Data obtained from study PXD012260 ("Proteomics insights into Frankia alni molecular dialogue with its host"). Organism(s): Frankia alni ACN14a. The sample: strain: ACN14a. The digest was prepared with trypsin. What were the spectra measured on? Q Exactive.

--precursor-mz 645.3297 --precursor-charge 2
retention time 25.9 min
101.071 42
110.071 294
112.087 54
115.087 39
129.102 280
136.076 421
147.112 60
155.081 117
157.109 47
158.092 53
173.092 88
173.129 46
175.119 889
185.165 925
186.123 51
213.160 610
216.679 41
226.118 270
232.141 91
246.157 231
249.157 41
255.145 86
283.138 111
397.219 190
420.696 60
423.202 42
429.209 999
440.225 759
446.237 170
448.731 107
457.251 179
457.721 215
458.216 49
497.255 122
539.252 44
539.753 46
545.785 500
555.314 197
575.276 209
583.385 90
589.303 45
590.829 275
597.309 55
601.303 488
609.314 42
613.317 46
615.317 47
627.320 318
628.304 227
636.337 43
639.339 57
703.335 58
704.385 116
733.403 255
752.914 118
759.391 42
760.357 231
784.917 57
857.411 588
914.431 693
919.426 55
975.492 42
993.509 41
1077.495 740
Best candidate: VIYGPGQEAEAR
Est. probability: 99%
Modified residues: none; Chemical formula: C56H88N16O19; Error: +2.9 ppm; Matched intensity: 56%; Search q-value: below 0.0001; Source protein: Transcriptional regulator (FRAAL4760, Q0RGI6); Location: 415-426; Neutral mass: 1288.645 Da
Peak annotations: imm. Q = 101.071; imm. R-NH3 = 112.087; imm. Y = 136.076; int. GP = 155.081; y1-H2O = 157.109; y1-NH3 = 158.092; y1 = 175.119; a2 = 185.165; b2 = 213.160; y2 = 246.157; int. PGQ = 283.138; y8-NH3^2 = 420.696; y8^2 = 429.209; y4 = 446.237; y9^2 = 457.721; y10^2 = 539.252; y10^2 13C = 539.753; y5 = 575.276; y6 = 703.335; y7 = 760.357; y8 = 857.411; y9 = 914.431; y10 = 1077.495